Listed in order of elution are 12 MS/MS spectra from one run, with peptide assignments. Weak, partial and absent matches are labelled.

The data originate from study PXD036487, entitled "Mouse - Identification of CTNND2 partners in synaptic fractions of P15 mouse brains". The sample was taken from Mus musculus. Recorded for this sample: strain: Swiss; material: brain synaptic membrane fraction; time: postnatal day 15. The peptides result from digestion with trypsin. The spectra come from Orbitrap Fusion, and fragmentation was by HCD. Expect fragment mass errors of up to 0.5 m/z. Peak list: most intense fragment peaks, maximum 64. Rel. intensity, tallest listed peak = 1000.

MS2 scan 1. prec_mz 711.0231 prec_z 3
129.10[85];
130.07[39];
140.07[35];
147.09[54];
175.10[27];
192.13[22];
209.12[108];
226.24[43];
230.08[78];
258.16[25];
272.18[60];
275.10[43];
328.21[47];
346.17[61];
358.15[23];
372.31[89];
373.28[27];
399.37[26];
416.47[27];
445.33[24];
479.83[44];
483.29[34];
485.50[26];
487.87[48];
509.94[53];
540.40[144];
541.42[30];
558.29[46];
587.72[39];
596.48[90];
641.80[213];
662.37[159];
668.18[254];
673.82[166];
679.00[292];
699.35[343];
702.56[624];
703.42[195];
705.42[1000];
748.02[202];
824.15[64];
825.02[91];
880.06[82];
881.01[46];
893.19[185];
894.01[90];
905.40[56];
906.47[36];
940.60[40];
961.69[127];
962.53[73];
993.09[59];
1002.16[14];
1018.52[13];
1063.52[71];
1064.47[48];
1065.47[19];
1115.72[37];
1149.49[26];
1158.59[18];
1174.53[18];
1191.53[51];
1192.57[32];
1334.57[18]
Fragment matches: 147.09 is y1; 275.10 is y2; 372.31 is y3; 485.50 is y4; 399.37 is y7 2+; 893.19 is y17 2+; 961.69 is y18 2+; 641.80 is y18 3+; 209.12 is b2; 346.17 is b3; 483.29 is b4; 540.40 is b5; 880.06 is b17 2+; 662.37 is b19 3+; 129.10 is y1-H2O; 258.16 is y2-NH3; 328.21 is b3-H2O; 558.29 is b11-H2O 2+; 373.28 is y3 13C; 541.42 is b5 13C
Candidates:
1. AHHHGGYGSTQAEKPSLPQK picked at isotope +1 (90%)
PTMs: none | Protein match: Rho GTPase-activating protein 32 (Arhgap32, Q811P8) | Position in protein: 1842-1861 | Neutral mass: 2130.047 Da (M+1 peak) | Order taken from the database: A1-H2, G6-E13, K14-S16

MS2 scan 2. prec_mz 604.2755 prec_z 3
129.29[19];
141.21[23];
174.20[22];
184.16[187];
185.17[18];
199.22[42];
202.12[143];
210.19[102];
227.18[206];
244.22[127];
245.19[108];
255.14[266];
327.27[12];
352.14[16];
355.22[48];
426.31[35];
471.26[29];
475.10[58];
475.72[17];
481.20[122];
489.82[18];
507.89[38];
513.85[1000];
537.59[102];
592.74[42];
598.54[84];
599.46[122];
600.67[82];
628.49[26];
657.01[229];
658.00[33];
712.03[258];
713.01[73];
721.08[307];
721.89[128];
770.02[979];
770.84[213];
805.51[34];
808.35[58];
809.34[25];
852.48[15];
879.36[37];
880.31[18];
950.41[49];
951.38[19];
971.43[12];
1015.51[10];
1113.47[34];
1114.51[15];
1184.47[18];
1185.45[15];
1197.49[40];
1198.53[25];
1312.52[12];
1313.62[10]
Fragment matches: 244.22 is y2; 808.35 is y7; 879.36 is y8; 950.41 is y9; 1113.47 is y10; 1184.47 is y11; 592.74 is y11 2+; 628.49 is y12 2+; 1312.52 is y13; 657.01 is y13 2+; 770.02 is y15 2+; 513.85 is y15 3+; 805.51 is y16 2+; 537.59 is y16 3+; 202.12 is b3; 227.18 is y2-NH3; 852.48 is y9-H3PO4; 1015.51 is y10-H3PO4; 184.16 is b3-H2O; 255.14 is b4-H2O; 174.20 is a3; 471.26 is a6; 721.08 is y15-H3PO4 2+ or y14 2+; 598.54 is prec-H2O 3+; 809.34 is y7 13C; 880.31 is y8 13C; 951.38 is y9 13C; 1114.51 is y10 13C; 1185.45 is y11 13C
Candidates:
1. GGSAPEGAAYAAPRGSS(ph)PK (80%)
2. GGSAPEGAAYAAPRGS(ph)SPK (20%)
Protein match: Catenin delta-2 (Ctnnd2, O35927) | Position in protein: 280-298 | Neutral mass: 1809.805 Da

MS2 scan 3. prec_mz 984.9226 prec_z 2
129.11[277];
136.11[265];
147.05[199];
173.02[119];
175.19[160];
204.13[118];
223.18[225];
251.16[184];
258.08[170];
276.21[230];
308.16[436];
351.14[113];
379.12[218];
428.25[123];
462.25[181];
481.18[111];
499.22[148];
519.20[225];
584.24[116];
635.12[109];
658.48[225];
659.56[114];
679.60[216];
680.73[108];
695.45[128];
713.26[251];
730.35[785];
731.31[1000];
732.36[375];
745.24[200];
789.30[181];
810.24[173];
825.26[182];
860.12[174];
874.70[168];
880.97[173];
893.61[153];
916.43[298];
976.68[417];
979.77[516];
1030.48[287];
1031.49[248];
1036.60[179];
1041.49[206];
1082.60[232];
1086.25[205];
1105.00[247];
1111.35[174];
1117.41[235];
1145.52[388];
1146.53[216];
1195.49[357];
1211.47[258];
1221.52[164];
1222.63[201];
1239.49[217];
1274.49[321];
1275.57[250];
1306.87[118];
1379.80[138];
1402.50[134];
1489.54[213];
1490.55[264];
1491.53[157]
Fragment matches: 147.05 is y1; 276.21 is y2; 462.25 is y3; 519.20 is y4; 730.35 is y6; 916.43 is y7; 1030.48 is y9; 1145.52 is y10; 1274.49 is y11; 1402.50 is y12; 745.24 is y13 2+; 860.12 is y16 2+; 251.16 is b2; 308.16 is b3; 379.12 is b4; 695.45 is b7; 1239.49 is b12; 129.11 is y1-H2O; 713.26 is y6-NH3; 1221.52 is b12-H2O; 1490.55 is b15-NH3; 223.18 is a2; 351.14 is a4; 1211.47 is a12; 1489.54 is y13 or b15-H2O; 136.11 is immonium Y; 1146.53 is y10 13C; 1275.57 is y11 13C; 1491.53 is b15-NH3 13C
Candidates:
1. SYGATSQEN(deam)GGWPNGWEK (95%)
PTMs: deamidation on N9 | Protein match: Vesicular glutamate transporter 2 (Slc17a6, Q8BLE7) | Position in protein: 543-560 | Neutral mass: 1967.831 Da | Order taken from the database: S1-Y2, P13-N14

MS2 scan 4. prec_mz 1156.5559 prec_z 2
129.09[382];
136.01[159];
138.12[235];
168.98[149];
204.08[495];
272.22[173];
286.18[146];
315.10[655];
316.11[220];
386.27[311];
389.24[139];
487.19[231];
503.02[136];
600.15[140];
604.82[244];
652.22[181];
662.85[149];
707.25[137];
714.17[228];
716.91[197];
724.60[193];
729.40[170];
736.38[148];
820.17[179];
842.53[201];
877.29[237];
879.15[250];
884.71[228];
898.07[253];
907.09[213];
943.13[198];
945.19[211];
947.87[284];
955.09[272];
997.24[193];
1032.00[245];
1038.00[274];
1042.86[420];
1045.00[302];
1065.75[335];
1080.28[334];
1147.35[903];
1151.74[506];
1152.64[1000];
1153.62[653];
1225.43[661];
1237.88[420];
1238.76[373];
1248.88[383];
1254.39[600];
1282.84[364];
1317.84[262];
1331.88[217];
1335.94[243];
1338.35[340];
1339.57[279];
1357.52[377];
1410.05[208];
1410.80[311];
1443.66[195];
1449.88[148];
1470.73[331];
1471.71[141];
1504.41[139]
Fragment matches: 315.10 is y3; 386.27 is y4; 487.19 is y5; 600.15 is y6; 1470.73 is y13; 286.18 is b3; 604.82 is b11 2+; 129.09 is y1-H2O; 1147.35 is prec-H2O 2+; 1471.71 is y13 13C
Candidates:
1. TPSGNVWVTHEEMENLTAPAK picked at isotope +1 (70%)
2. something unlisted (30%)
Neutral mass: 2311.097 Da (M+1 peak)

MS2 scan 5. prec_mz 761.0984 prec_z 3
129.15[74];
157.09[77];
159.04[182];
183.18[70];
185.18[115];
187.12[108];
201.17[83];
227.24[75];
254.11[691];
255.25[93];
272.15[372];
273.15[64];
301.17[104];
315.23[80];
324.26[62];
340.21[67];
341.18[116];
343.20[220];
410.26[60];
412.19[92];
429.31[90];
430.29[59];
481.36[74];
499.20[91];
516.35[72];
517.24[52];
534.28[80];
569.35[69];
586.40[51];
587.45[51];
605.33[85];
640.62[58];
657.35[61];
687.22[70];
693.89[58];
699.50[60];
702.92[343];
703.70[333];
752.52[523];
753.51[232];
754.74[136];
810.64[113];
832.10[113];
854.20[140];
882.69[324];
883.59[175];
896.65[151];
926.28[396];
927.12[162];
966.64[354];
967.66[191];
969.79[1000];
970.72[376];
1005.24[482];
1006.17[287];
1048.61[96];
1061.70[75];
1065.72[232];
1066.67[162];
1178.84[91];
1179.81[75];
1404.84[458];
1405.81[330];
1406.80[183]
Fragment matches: 301.17 is y3; 429.31 is y4; 752.52 is y7; 966.64 is y9; 1065.72 is y10; 1178.84 is y11; 1404.84 is y13; 702.92 is y13 2+; 810.64 is y15 2+; 854.20 is y16 2+; 882.69 is y17 2+; 926.28 is y18 2+; 969.79 is y19 2+; 1005.24 is y20 2+; 1061.70 is y21 2+; 159.04 is b2; 272.15 is b3; 343.20 is b4; 129.15 is y1-H2O; 227.24 is y2-NH3; 1048.61 is y10-NH3; 693.89 is y13-H2O 2+; 254.11 is b3-H2O; 412.19 is b5-H2O; 499.20 is b6-H2O; 699.50 is b15-H2O 2+; 315.23 is a4; 753.51 is y7 13C; 967.66 is y9 13C; 1066.67 is y10 13C; 1179.81 is y11 13C; 1405.81 is y13 13C
Candidates:
1. ASLASSGSSQPELVTIPLIKGPK picked at isotope +1 (99%)
PTMs: none | Protein match: Membrane-associated guanylate kinase, WW and PDZ domain-containing protein 3 (Magi3, Q9EQJ9) | Position in protein: 567-589 | Neutral mass: 2280.273 Da (M+1 peak) | Order taken from the database: A1-S2, S9-Q10, P11-E12, T15-I16, P17-I19, G21-K23

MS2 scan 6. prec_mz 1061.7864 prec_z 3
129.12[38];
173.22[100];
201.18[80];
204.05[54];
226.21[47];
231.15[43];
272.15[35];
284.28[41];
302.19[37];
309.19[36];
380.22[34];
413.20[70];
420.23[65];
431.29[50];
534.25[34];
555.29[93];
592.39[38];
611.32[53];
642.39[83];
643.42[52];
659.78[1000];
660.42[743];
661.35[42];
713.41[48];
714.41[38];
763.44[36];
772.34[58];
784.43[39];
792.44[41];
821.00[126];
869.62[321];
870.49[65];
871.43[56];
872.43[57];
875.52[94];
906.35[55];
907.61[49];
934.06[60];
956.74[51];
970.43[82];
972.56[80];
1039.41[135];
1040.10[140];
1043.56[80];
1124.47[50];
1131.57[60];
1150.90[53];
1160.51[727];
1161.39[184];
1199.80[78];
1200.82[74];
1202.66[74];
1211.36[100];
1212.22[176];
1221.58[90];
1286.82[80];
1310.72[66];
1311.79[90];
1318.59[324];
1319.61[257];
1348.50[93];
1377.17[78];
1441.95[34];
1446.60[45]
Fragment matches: 592.39 is y5; 792.44 is y7; 906.35 is y8; 1124.47 is y10; 1221.58 is y11; 611.32 is y11 2+; 1318.59 is y12; 659.78 is y12 2+; 1311.79 is y24 2+; 1377.17 is y25 2+; 1441.95 is y26 2+; 201.18 is b2; 302.19 is b3; 431.29 is b4; 272.15 is y2-NH3; 284.28 is b3-H2O; 413.20 is b4-H2O; 1348.50 is b13-H3PO4; 173.22 is a2; 534.25 is a5; 970.43 is a9; 821.00 is b15 2+ or y15 2+; 869.62 is y16 2+ or b16 2+; 1319.61 is y12 13C
Candidates:
1. SLTEMSSDFGHSS(ph)PPPQPPSMNSLSSENR (55%)
2. SLTEMSSDFGHS(ph)SPPPQPPSMNSLSSENR (15%)
3. SLTEMSS(ph)DFGHSSPPPQPPSMNSLSSENR (15%)
4. SLTEMS(ph)SDFGHSSPPPQPPSMNSLSSENR (10%)
Protein match: Ubiquitin carboxyl-terminal hydrolase CYLD (Cyld, Q80TQ2) | Position in protein: 383-411 | Neutral mass: 3182.337 Da

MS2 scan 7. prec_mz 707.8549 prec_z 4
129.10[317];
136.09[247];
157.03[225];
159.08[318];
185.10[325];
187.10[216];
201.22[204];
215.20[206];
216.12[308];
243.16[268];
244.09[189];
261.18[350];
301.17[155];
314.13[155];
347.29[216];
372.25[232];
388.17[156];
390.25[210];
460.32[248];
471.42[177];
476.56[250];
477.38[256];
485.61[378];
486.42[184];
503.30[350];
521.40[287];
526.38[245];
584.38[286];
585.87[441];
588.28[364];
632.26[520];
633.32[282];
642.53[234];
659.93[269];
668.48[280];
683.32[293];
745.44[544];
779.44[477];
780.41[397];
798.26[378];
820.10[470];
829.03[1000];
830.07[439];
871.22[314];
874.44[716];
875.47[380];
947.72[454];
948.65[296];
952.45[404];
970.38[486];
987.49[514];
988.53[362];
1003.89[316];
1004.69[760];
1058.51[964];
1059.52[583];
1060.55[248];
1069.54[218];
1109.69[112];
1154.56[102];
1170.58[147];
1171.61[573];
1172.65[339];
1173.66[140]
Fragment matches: 261.18 is y2; 390.25 is y3; 503.30 is y4; 632.26 is y5; 745.44 is y6; 874.44 is y7; 987.49 is y8; 1058.51 is y9; 1171.61 is y10; 216.12 is b2; 970.38 is b9; 485.61 is b9 2+; 1069.54 is b10; 1170.58 is b11; 585.87 is b11 2+; 779.44 is b15 2+; 829.03 is b16 2+; 129.10 is y1-H2O; 243.16 is y2-H2O; 372.25 is y3-H2O; 633.32 is y5 13C; 875.47 is y7 13C; 988.53 is y8 13C; 1059.52 is y9 13C; 1172.65 is y10 13C
Candidates:
1. SQESHISNSVTSGENVIAIELELENK picked at isotope +1 (98%)
PTMs: none | Protein match: A-kinase anchor protein 5 (Akap5, D3YVF0) | Position in protein: 187-212 | Neutral mass: 2827.390 Da (M+1 peak) | Order taken from the database: S1-Q2, E3-S9, S12-N15, N25-K26

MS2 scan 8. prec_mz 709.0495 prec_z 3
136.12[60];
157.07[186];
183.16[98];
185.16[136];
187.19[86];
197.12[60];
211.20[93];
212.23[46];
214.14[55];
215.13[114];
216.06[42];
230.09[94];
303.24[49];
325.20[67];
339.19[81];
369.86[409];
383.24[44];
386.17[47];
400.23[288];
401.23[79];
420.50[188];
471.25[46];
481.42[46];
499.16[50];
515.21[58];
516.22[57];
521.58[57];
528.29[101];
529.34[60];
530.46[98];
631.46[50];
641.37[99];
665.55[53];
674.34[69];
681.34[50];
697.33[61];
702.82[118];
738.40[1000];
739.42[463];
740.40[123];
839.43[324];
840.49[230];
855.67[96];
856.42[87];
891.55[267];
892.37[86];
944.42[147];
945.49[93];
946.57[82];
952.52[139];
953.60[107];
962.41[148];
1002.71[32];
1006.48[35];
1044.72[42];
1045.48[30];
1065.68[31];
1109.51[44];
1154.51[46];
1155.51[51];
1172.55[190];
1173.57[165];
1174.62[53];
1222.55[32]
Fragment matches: 303.24 is y3; 400.23 is y4; 528.29 is y5; 641.37 is y6; 738.40 is y7; 369.86 is y7 2+; 839.43 is y8; 420.50 is y8 2+; 952.52 is y9; 1065.68 is y10; 185.16 is b2; 386.17 is b5; 499.16 is b6; 962.41 is b11; 530.46 is b12 2+; 1172.55 is b13; 383.24 is y4-NH3; 944.42 is b11-H2O; 1154.51 is b13-H2O; 214.14 is a3; 471.25 is a6; 157.07 is a2 or y1-H2O; 702.82 is prec-H2O 3+; 401.23 is y4 13C; 739.42 is y7 13C; 945.49 is b11-H2O 13C; 953.60 is y9 13C; 1173.57 is b13 13C
Candidates:
1. ALGGSLSSSDSPLLTPLQPGAR picked at isotope +1 (99%)
PTMs: none | Protein match: Potassium/sodium hyperpolarization-activated cyclic nucleotide-gated channel 4 (Hcn4, O70507) | Position in protein: 914-935 | Neutral mass: 2124.127 Da (M+1 peak) | Order taken from the database: A1-L2, G3-S5, S7-S11, G20-R22

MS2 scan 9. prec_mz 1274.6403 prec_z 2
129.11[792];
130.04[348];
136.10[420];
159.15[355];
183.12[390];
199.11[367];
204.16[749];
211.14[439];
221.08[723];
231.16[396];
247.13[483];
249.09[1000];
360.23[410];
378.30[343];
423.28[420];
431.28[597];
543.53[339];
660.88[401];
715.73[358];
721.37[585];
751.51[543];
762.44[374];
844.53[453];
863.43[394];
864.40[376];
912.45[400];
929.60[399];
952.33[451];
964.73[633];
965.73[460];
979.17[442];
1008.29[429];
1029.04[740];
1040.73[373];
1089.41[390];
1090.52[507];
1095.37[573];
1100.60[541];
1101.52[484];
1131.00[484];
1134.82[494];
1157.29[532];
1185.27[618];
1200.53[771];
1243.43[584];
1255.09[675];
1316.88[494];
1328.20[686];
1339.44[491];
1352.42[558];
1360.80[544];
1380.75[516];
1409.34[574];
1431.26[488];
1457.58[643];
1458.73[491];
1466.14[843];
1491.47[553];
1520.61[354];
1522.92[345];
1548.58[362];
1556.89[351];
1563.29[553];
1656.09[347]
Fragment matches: 423.28 is y3; 721.37 is y6; 1100.60 is y9; 1457.58 is y12; 1556.89 is y13; 964.73 is y16 2+; 1029.04 is y17 2+; 247.13 is b2; 360.23 is b3; 863.43 is b7; 1090.52 is b9; 1548.58 is b13; 129.11 is y1-H2O; 136.10 is immonium Y; 1458.73 is y12 13C
Candidates:
1. VFLMEKDQVEEVTYDVAQYIK picked at isotope +1 (99%)
PTMs: none | Protein match: Ras association domain-containing protein 2 (Rassf2, Q8BMS9) | Position in protein: 257-277 | Neutral mass: 2547.266 Da (M+1 peak) | Order taken from the database: V1-F2, K6-D7, E10-V12, Y14-D15, V16-Q18, Y19-K21

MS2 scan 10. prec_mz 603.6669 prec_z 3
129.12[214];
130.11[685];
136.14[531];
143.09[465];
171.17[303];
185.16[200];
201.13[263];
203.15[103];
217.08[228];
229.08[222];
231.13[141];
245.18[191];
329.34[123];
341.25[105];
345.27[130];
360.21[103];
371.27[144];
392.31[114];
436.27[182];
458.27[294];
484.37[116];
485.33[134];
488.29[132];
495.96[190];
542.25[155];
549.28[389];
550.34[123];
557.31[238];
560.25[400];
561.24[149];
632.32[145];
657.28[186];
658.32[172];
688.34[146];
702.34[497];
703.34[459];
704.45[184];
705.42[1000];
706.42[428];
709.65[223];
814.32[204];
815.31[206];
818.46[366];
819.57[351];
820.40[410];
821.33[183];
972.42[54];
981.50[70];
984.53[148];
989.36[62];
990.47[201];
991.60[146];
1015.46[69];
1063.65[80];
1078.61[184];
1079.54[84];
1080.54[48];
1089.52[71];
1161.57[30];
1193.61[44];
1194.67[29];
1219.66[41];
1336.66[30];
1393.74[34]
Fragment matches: 436.27 is y4; 549.28 is y5; 705.42 is y7; 818.46 is y8; 981.50 is y9; 1078.61 is y10; 1193.61 is y11; 1393.74 is y13; 171.17 is b2; 990.47 is b9; 495.96 is b9 2+; 129.12 is y1-H2O; 130.11 is y1-NH3; 231.13 is y2-NH3; 972.42 is b9-H2O; 143.09 is a2; 702.34 is a7; 688.34 is y7-NH3 or y13-H2O 2+; 136.14 is immonium Y; 550.34 is y5 13C; 706.42 is y7 13C; 991.60 is b9 13C; 1079.54 is y10 13C; 1194.67 is y11 13C
Candidates:
1. AVPFSIDPYLGVISTTK picked at isotope +1 (99%)
PTMs: none | Protein match: Protocadherin Fat 2 (Fat2, Q5F226) | Position in protein: 502-518 | Neutral mass: 1807.979 Da (M+1 peak) | Order taken from the database: A1-V2, P3-F4, S5-I6, G11-V12, S14-K17

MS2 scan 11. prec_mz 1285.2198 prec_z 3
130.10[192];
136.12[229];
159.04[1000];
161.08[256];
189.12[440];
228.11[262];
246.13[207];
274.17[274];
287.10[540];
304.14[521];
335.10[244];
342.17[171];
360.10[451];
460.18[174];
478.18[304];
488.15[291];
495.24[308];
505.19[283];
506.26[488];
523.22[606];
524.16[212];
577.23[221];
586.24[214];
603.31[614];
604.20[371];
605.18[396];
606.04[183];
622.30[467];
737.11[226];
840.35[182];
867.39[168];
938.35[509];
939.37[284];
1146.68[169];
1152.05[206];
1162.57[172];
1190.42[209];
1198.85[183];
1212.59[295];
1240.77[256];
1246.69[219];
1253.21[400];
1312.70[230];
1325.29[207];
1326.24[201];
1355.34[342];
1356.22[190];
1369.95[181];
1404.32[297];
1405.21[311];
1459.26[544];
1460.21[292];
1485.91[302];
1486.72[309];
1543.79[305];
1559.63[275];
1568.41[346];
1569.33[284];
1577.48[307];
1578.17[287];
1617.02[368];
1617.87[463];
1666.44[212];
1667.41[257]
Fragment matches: 304.14 is y2; 506.26 is y4; 603.31 is y5; 938.35 is y8; 1325.29 is y22 2+; 1404.32 is y24 2+; 1485.91 is y25 2+; 1559.63 is y26 2+; 1617.02 is y27 2+; 1666.44 is y28 2+; 189.12 is b2; 246.13 is b3; 360.10 is b4; 523.22 is b5; 622.30 is b6; 488.15 is y4-H2O; 840.35 is y8-H3PO4; 1162.57 is y20-H3PO4 2+; 1355.34 is y24-H3PO4 2+; 228.11 is b3-H2O; 342.17 is b4-H2O; 505.19 is b5-H2O; 867.39 is b8-NH3; 1577.48 is b28-H3PO4 2+; 161.08 is a2; 495.24 is a5; 136.12 is immonium Y; 159.04 is immonium W; 524.16 is b5 13C; 939.37 is y8 13C
Candidates:
1. STGNYVDFYSAARPYSELNYETSHYPAS(ph)PDSWV (70%)
2. STGNYVDFYSAARPYS(ph)ELNYETSHYPASPDSWV (5%)
3. something unlisted (25%)
Neutral mass: 3852.638 Da

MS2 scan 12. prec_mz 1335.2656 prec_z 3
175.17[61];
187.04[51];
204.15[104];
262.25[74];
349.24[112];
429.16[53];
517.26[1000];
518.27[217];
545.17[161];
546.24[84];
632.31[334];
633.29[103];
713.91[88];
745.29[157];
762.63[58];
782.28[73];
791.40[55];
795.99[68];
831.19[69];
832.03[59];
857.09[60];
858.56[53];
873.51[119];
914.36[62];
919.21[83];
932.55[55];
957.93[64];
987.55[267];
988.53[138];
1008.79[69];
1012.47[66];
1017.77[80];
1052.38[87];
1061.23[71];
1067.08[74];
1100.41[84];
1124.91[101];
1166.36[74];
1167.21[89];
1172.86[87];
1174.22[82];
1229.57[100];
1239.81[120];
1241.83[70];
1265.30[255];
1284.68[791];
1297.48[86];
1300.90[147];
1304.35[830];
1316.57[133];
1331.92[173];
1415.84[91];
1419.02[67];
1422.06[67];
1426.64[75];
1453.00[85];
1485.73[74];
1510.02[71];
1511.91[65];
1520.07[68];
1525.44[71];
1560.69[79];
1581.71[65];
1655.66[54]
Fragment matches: 175.17 is y1; 262.25 is y2; 349.24 is y3; 517.26 is y5; 632.31 is y6; 745.29 is y7; 873.51 is y8; 987.55 is y9; 1100.41 is y10; 1229.57 is y11; 1316.57 is y12; 957.93 is y17 2+; 1239.81 is y22 2+; 545.17 is b5; 1655.66 is b15; 857.09 is b16 2+; 914.36 is b17 2+; 1453.00 is b26 2+; 1426.64 is y13-H2O; 187.04 is b2-H2O; 1061.23 is b20-H3PO4 2+; 1174.22 is b22-H3PO4 2+; 1581.71 is b29-H3PO4 2+; 518.27 is y5 13C; 633.29 is y6 13C; 988.53 is y9 13C
Candidates:
1. GFLRAPSS(ph)DLDTDAEGDDFELLDQSELNQLDPASSR (45%)
2. GFLRAPS(ph)SDLDTDAEGDDFELLDQSELNQLDPASSR (40%)
3. GFLRAPSSDLDT(ph)DAEGDDFELLDQSELNQLDPASSR (10%)
Protein match: Reticulophagy regulator 3 (Retreg3, Q9CQV4) | Position in protein: 429-464 | Neutral mass: 4002.775 Da